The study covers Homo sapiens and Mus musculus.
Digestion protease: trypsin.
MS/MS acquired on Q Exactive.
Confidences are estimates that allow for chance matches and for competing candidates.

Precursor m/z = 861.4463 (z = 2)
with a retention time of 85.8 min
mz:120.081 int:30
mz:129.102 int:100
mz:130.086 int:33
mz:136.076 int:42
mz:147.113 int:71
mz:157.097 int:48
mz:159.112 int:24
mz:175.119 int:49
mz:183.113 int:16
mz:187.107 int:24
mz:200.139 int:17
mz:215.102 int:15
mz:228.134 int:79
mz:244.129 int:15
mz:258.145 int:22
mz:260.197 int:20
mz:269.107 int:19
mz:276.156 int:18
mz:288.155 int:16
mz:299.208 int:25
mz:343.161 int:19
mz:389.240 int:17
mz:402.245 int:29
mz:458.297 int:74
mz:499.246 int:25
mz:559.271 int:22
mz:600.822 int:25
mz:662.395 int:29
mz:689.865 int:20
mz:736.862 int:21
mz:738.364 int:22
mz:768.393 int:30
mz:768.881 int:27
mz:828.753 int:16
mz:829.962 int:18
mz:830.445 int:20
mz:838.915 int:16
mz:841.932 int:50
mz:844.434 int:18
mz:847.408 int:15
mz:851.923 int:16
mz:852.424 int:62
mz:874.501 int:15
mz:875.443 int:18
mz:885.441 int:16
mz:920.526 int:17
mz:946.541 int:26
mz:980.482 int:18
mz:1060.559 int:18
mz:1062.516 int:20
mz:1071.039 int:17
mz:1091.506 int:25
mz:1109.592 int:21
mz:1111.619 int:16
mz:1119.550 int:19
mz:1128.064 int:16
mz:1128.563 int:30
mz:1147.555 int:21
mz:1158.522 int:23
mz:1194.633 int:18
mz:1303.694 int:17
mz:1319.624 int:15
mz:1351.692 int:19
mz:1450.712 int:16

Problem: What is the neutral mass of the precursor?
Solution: By the relation M = (m/z − 1.00728) × 2, M is 1720.878 Da.

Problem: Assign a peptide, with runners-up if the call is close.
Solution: SVTMDKWKDIELEK (99%)

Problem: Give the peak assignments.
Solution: 129.102 [y1-H2O], 130.086 [y1-NH3], 147.113 [y1], 159.112 [a2], 187.107 [b2], 258.145 [y2-H2O], 276.156 [y2], 288.155 [b3], 389.240 [y3], 768.393 [y12++], 852.424 [precursor-H2O++], 874.501 [y7], 1060.559 [y8], 1091.506 [b9], 1303.694 [y10]

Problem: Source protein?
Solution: ADP-ribosylation factor GTPase-activating protein 1 (ARFGAP1, Q8N6T3, Homo sapiens), residues 61 to 74; the same sequence is also encoded elsewhere (other genes: 1).

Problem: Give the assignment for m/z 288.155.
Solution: m/z 288.155 is labelled b3, which refers to the first 3 residues (SVT), charge 1+.

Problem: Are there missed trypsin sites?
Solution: 2, C-terminal to K6 and K8.